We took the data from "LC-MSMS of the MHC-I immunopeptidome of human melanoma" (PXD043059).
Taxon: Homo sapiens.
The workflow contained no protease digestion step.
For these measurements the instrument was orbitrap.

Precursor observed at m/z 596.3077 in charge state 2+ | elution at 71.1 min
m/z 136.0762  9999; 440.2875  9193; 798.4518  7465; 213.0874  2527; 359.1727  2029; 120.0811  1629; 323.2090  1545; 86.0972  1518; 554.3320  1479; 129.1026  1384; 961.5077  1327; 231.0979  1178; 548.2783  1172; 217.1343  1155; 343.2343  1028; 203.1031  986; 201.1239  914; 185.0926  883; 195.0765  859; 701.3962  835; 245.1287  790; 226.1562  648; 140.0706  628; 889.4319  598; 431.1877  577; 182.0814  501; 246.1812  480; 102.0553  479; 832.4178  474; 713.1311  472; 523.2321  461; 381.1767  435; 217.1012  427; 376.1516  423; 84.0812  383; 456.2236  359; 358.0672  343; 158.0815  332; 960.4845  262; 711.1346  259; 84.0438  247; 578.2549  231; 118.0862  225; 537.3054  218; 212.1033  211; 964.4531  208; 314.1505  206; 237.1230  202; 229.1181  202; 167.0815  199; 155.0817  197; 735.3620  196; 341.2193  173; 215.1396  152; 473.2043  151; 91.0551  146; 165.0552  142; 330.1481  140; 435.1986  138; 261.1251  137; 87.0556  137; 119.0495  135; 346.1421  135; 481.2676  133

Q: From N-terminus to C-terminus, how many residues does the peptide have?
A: The peptide is 10 residues long.

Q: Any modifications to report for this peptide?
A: The answer is no.

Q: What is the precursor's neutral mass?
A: Subtract 1.00728 from the m/z and multiply the result by 2: 1190.601 Da.

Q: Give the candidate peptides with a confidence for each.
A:
- ETYPFNPPKV	0.99

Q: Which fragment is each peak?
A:
118.0862: y1
246.1812: y2
343.2343: y3
440.2875: y4
554.3320: y5
701.3962: y6
798.4518: y7
961.5077: y8
231.0979: b2
537.3054: y5-17
213.0874: b2-18
376.1516: b3-18
473.2043: b4-18
102.0553: a1
203.1031: a2
212.1033: NP internal
217.1343: PF-28 internal
226.1562: PK internal
245.1287: PF internal
261.1251: YP internal
323.2090: PPK internal
359.1727: PFN internal
456.2236: PFNP internal
84.0438: imm(E-18)
84.0812: imm(K-17)
87.0556: imm(N)
120.0811: imm(F)
136.0762: imm(Y)